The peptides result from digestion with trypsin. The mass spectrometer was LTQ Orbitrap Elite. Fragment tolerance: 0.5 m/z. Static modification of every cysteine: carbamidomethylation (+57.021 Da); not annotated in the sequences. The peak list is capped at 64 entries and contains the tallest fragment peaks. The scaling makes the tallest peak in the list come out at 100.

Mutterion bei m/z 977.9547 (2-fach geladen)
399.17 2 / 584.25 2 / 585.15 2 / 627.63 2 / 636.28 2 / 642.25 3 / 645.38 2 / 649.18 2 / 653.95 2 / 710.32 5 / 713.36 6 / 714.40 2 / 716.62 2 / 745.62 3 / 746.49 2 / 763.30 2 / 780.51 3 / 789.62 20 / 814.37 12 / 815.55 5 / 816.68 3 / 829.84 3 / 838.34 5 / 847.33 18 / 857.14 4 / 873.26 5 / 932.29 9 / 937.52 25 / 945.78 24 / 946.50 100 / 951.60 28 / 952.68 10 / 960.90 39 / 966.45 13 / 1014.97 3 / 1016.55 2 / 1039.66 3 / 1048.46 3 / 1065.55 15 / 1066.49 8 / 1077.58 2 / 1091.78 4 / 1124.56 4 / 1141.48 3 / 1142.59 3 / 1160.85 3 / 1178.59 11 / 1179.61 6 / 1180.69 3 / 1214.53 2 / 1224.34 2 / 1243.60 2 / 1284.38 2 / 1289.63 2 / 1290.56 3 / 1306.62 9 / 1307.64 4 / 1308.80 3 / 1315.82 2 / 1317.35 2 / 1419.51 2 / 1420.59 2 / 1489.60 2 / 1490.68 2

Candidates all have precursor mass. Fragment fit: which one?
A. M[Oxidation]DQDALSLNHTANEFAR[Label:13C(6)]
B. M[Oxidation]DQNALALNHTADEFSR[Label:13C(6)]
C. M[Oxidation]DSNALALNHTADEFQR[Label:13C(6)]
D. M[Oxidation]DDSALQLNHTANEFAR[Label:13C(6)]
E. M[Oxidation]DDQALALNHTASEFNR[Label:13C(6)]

D, peptide M[Oxidation]DDSALQLNHTANEFAR[Label:13C(6)]. Totals of matched b and y ions: 10 for A, 4 for B, 7 for C, 17 for D and 3 for E.

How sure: high
Fragment annotation: 399.17 y3; 642.25 y5; 649.18 b6; 713.36 y6; 714.40 y6+i; 789.62 y14^2; 814.37 y7; 815.55 y7+i; 847.33 y15^2; 873.26 b8-17; 951.60 y8; 952.68 y8+i; 1048.46 y9-17; 1065.55 y9; 1066.49 y9+i; 1124.56 b10-17; 1141.48 b10; 1142.59 b10+i; 1178.59 y10; 1179.61 y10+i; 1214.53 a11; 1289.63 y11-17; 1306.62 y11; 1307.64 y11+i